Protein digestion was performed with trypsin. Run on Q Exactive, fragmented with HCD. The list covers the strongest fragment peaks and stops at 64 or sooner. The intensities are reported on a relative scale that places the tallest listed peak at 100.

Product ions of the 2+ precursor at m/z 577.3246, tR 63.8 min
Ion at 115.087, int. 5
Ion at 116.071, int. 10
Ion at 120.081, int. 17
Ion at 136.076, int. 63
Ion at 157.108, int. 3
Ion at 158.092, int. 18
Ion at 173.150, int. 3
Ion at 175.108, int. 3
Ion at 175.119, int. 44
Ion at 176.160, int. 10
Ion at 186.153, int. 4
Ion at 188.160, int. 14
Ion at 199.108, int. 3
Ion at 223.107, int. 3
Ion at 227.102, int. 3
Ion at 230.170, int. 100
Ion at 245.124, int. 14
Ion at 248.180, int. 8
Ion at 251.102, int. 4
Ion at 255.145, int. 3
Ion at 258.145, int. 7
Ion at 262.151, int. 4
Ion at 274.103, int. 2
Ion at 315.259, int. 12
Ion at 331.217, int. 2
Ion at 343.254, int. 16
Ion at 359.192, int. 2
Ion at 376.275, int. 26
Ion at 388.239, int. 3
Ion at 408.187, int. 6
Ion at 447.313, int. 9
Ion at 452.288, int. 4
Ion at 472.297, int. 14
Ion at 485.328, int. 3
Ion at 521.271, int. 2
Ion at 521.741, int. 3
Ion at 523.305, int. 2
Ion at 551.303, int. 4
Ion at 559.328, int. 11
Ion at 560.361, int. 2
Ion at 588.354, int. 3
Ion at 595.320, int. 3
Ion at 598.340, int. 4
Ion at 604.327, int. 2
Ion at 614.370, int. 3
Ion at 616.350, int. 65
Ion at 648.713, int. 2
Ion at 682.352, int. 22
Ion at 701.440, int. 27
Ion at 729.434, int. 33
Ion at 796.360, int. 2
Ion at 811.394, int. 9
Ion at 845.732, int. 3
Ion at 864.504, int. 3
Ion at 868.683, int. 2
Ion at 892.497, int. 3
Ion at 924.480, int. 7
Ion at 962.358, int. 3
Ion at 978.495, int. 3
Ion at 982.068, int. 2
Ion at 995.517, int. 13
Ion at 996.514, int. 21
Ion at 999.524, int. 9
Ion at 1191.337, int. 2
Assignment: (tmt)-LESGLYSR, 99%
Chemical formula: C48[13C]4H85N12[15N]O16
Monoisotopic mass: 1152.6342 Da
Cleavages seen: 7 of 7
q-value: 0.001
Observed mass: 1152.635 Da
Order taken from the database: none
Assignments: 136.076 immonium Y | 157.108 y1-H2O | 158.092 y1-NH3 | 175.119 y1 | 223.107 internal-YS-CO | 230.170 cleaved tag | 245.124 y2-NH3 | 251.102 internal-YS | 258.145 internal-SGL | 262.151 y2 | 274.103 internal-ESG | 315.259 a1 | 343.254 b1 | 408.187 y3-NH3 | 472.297 b2 | 521.271 y4-NH3 | 559.328 b3 | 588.354 a4 | 595.320 y5 | 598.340 b4-H2O | 616.350 b4 | 682.352 y6 | 701.440 a5 | 729.434 b5 | 811.394 y7 | 864.504 a6 | 892.497 b6